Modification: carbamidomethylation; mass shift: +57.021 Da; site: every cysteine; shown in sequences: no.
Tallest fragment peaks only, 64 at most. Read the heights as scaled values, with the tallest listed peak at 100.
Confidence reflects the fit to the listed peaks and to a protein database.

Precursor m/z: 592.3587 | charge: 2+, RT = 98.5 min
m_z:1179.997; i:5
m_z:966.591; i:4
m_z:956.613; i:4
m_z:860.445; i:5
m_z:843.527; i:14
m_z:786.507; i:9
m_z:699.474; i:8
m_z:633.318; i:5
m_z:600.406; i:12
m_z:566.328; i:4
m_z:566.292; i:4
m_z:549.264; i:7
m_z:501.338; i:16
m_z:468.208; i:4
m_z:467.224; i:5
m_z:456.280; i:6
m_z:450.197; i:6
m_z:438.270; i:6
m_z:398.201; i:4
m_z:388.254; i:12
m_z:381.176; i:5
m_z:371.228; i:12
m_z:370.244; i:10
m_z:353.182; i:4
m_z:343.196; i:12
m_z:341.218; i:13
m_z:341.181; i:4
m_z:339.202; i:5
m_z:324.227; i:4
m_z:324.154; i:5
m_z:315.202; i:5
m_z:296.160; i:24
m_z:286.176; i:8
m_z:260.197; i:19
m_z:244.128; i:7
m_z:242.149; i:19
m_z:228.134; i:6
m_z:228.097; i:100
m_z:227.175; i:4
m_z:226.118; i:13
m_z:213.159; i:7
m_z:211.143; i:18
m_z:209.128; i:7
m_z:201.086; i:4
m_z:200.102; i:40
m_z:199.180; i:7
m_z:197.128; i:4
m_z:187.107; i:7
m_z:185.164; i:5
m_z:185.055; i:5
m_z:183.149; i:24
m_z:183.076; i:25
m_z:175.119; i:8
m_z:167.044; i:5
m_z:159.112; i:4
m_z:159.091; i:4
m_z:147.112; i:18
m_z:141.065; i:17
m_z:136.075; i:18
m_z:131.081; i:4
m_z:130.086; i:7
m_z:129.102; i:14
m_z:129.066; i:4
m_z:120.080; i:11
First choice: [+26.0157]-SNLGSVVLQLK (likely)
Interpreted peaks: y1 +K (147.112); y2 +L (260.197); y3 +Q (388.254); y4 +L (501.338); y5 +V (600.406); y6 +V (699.474); y7 +S (786.507); y8 +G (843.527); y9 +L (956.613); b2 +[+26.0157]-SN (228.097); b3 +L (341.181); b4 +G (398.201); y1-H2O (129.102); y1-NH3 (130.086); y3-H2O (370.244); y3-NH3 (371.228); b3-NH3 (324.154); b4-NH3 (381.176); b5-H2O (467.224); b5-NH3 (468.208); b6-H2O (566.292); a2 (200.102); SV-CO internal (159.112); VL-CO internal (185.164); SV internal (187.107); VL internal (213.159); GSV-H2O internal (226.118); NL internal (228.134); LQ internal (242.149); GSV internal (244.128); SVV internal (286.176); VLQ internal (341.218); GSVV internal (343.196)

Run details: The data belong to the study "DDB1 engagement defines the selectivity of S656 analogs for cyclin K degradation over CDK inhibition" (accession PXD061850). Taxon: Homo sapiens. Digestion enzyme: trypsin. Measured on Q Exactive HF (HCD).